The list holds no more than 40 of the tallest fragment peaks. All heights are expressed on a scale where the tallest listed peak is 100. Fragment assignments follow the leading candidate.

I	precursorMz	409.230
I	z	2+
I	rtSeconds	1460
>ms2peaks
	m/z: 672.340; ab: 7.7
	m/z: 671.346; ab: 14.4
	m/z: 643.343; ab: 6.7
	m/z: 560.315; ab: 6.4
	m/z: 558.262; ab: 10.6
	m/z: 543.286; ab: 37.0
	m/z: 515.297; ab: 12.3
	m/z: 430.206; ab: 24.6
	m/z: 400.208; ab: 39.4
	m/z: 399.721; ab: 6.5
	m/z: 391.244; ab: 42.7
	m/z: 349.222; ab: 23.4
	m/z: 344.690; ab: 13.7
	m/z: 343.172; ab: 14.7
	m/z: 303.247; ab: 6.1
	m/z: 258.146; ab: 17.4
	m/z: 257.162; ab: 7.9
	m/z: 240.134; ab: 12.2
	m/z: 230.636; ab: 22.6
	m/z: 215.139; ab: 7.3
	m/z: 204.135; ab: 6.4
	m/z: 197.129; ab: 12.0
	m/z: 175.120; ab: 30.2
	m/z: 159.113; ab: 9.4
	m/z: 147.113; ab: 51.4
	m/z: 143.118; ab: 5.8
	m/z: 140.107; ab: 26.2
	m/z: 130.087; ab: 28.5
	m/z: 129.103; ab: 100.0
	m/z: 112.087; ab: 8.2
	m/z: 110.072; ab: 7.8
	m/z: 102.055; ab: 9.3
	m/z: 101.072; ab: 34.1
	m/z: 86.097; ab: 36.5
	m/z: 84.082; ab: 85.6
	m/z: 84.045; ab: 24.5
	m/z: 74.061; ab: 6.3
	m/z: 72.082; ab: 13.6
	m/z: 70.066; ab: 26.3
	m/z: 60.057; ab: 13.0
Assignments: 147.113 y1 +K; 204.135 y2 +G; 560.315 y5 +ERA; 258.146 b2 +KE; 543.286 b4 +ER; 671.346 b6 +AG; 129.103 y1-H2O; 130.087 y1-NH3; 257.162 y3-H2O; 672.340 y6-NH3; 240.134 b2-H2O; 515.297 a4; 84.045 E-H2O immonium; 84.082 K-NH3 immonium; 102.055 E immonium; 112.087 R-NH3 immonium
Likeliest peptide: KEERAGK (65%); or RADSLQK (15%)
Different peptides fit this precursor.

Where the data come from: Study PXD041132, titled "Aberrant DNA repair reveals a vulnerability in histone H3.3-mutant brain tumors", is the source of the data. The sample originates from Homo sapiens. Proteolysis: trypsin. The instrument in this experiment was Q Exactive HF; ions were fragmented by HCD.